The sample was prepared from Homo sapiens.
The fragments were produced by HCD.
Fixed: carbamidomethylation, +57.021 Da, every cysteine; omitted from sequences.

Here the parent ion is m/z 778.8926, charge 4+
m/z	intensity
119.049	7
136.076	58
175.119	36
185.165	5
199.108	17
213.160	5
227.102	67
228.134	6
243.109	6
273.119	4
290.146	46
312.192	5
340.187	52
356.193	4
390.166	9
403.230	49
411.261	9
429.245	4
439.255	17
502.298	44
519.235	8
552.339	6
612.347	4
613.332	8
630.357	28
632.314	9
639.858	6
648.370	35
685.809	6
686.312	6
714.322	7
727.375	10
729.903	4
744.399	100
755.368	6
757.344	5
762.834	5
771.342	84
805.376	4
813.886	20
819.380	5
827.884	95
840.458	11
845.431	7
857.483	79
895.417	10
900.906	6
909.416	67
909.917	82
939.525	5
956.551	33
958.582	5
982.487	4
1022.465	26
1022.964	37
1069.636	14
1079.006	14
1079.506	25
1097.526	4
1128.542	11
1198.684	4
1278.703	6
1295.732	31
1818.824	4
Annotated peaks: [(136.08, "immonium Y"), (175.12, "y1"), (185.17, "int LV-CO"), (199.11, "int PE-CO"), (213.16, "int LV"), (227.10, "int PE"), (228.13, "int IN"), (243.11, "int NQ"), (273.12, "y2-NH3"), (290.15, "y2"), (340.19, "int PEL"), (356.19, "int LNQ"), (390.17, "int YPE"), (403.23, "y3"), (429.25, "y7++"), (439.26, "int PELV"), (502.30, "y4"), (519.24, "b4"), (552.34, "int PELVL"), (612.35, "y5-H2O"), (613.33, "y5-NH3"), (630.36, "y5"), (632.31, "b5"), (639.86, "y11-NH3++"), (648.37, "y11++"), (685.81, "b12++"), (686.31, "b12++ isotope"), (714.32, "b13++"), (727.38, "y6-NH3"), (729.90, "y12++"), (744.40, "y6"), (762.83, "b14-NH3++"), (771.34, "b14++"), (827.88, "b15++"), (840.46, "y7-NH3"), (845.43, "b7"), (857.48, "y7"), (900.91, "b16-NH3++"), (909.42, "b16++"), (909.92, "b16++ isotope"), (939.53, "y8-NH3"), (956.55, "y8"), (982.49, "b8"), (1022.47, "b18++"), (1022.96, "b18++ isotope"), (1069.64, "y9"), (1079.01, "b19++"), (1079.51, "b9-H2O"), (1097.53, "b9"), (1128.54, "b20++"), (1198.68, "y10"), (1278.70, "y11-NH3"), (1295.73, "y11")]
First choice: AYFHINVHDSGEGNIYPELVLNQVLDR (confidence 99%)
Calculated mass: 3111.5414 Da; Residues the ladder does not order: A1-H4, N6-V7, S10-E12